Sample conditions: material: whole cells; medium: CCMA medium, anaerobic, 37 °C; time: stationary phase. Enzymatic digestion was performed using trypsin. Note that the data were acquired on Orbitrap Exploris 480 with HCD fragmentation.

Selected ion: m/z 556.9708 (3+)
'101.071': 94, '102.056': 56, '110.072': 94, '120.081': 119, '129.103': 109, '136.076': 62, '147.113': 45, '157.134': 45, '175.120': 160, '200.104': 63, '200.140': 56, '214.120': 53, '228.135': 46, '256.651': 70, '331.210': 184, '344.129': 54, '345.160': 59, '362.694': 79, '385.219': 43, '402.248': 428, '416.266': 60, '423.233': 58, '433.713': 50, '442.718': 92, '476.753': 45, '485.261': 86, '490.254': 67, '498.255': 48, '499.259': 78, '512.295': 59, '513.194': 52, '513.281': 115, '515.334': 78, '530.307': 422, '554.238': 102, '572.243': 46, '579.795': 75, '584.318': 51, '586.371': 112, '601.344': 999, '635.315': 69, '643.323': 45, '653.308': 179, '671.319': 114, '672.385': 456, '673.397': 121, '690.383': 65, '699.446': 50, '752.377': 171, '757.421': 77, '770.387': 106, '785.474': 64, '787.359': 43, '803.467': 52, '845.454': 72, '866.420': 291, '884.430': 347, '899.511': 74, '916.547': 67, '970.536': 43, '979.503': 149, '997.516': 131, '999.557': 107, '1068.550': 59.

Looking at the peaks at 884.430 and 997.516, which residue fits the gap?
gap=113.086; residue=leucine or isoleucine (L/I); residue mass=113.084

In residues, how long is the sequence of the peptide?
The peptide is 16 residues long.

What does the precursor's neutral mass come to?
Neutral mass: 1667.891 Da; formula: (m/z − 1.00728) × 3.

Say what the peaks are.
175.120 (y1) | 331.210 (y3) | 402.248 (y4) | 530.307 (y5) | 601.344 (y6) | 672.385 (y7) | 785.474 (y8) | 899.511 (y9) | 572.243 (b5) | 671.319 (b6) | 770.387 (b7) | 884.430 (b8) | 442.718 (b8^2+) | 997.516 (b9) | 499.259 (b9^2+) | 1068.550 (b10) | 385.219 (y4-NH3) | 513.281 (y5-NH3) | 584.318 (y6-NH3) | 554.238 (b5-H2O) | 653.308 (b6-H2O) | 752.377 (b7-H2O) | 866.420 (b8-H2O) | 433.713 (b8-H2O^2+) | 979.503 (b9-H2O) | 490.254 (b9-H2O^2+) | 102.056 (a1) | 643.323 (a6) | 200.104 (internal AQ) | 200.140 (internal NL-CO) | 214.120 (internal VN) | 228.135 (internal NL) | 101.071 (immonium Q) | 110.072 (immonium H) | 120.081 (immonium F)

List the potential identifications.
EGFTHVVNLAAQAGVR, near certain

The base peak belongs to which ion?
You are looking at y6 at m/z 601.344, which corresponds to the last 6 residues (AQAGVR), charge 1+.